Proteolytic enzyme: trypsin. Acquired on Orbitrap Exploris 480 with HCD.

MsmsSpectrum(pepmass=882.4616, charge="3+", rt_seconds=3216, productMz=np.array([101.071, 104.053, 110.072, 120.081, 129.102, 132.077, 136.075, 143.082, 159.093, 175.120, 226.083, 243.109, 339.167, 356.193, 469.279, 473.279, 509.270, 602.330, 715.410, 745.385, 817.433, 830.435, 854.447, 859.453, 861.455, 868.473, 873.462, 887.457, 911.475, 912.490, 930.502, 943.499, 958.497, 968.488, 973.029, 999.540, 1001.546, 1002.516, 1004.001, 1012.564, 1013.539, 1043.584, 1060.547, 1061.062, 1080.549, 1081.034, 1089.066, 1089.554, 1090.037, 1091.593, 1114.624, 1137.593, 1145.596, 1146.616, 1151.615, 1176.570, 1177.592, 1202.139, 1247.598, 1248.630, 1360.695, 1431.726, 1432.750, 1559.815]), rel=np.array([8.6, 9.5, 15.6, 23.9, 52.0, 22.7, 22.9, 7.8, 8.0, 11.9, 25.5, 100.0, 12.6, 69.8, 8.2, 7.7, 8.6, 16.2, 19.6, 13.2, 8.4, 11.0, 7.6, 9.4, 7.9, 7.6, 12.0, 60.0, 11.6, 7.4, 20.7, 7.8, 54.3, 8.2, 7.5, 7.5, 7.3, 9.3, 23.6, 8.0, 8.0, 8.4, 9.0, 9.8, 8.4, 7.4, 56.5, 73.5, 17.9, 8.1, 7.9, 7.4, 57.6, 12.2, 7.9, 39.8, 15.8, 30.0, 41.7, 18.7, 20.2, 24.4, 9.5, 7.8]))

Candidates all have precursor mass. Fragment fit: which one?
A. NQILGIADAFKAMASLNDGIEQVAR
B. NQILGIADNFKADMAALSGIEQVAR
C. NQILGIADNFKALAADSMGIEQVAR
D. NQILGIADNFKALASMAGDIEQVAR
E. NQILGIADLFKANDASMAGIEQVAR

D = NQILGIADNFKALASMAGDIEQVAR.

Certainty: high, 99%
Explained peaks: 101.071 is immonium Q, 104.053 is immonium M, 120.081 is immonium F, 175.120 is y1, 226.083 is b2-NH3, 243.109 is b2, 339.167 is b3-NH3, 356.193 is b3, 469.279 is b4, 473.279 is y4, 509.270 is b5-NH3, 602.330 is y5, 715.410 is y6, 830.435 is y7, 887.457 is y8, 958.497 is y9, 968.488 is y18²⁺, 1004.001 is y19²⁺, 1013.539 is b20-H2O²⁺, 1060.547 is y20²⁺, 1080.549 is y21-NH3²⁺, 1089.066 is y21²⁺, 1089.554 is y10, 1145.596 is y22²⁺, 1176.570 is y11, 1202.139 is y23²⁺, 1247.598 is y12, 1360.695 is y13, 1431.726 is y14, 1559.815 is y15